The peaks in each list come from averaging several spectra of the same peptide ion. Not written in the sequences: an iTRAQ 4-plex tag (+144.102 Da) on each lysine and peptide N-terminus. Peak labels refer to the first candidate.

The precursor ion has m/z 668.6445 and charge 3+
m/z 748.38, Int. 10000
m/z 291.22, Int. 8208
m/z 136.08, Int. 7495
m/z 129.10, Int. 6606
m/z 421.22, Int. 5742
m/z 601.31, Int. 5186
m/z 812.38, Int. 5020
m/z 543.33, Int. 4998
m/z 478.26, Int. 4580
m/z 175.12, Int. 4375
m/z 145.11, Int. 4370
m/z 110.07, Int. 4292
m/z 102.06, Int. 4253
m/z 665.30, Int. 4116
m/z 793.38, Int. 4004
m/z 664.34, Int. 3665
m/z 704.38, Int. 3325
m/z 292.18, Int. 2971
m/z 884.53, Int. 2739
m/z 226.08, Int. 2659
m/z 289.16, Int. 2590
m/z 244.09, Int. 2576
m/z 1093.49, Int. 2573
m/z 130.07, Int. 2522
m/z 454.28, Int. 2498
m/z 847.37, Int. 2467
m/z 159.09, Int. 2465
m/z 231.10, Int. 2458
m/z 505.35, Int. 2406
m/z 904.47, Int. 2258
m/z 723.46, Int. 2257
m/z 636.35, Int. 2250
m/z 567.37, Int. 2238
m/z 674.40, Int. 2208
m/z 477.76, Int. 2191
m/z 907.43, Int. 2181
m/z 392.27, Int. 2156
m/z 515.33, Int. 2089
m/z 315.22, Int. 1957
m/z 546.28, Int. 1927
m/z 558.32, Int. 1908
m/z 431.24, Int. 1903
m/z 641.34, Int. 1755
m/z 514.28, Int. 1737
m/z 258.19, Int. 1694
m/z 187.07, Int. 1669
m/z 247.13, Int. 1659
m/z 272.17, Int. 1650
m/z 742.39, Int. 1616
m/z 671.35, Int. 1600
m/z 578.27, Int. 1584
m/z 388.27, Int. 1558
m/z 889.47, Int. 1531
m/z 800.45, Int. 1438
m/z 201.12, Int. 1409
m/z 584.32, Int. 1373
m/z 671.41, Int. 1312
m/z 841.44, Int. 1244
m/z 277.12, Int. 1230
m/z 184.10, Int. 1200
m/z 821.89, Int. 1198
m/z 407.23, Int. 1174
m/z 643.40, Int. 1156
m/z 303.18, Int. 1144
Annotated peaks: 175.12 (y1), 303.18 (y2), 431.24 (y3), 578.27 (y4), 665.30 (y5), 812.38 (y6), 292.18 (b1), 478.26 (b2), 664.34 (b3), 793.38 (b4), 907.43 (b5), 1093.49 (b7), 514.28 (y4-CH4SO), 601.31 (y5-CH4SO), 748.38 (y6-CH4SO), 904.47 (y8-CH4SO), 636.35 (a3), 102.06 (Imm-E), 159.09 (Imm-W), 145.11 (whole tag)
Peptide call: FWWENEGVFSM(+15.99)QQR
Assignment confidence: 99%
Formula: C89[13C]3H126N23[15N]O25S; Theoretical neutral mass: 2002.9118 Da; Residues the ladder does not order: E6-G7

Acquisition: The sample comes from Plasmodium falciparum. Spectra were acquired by HCD fragmentation.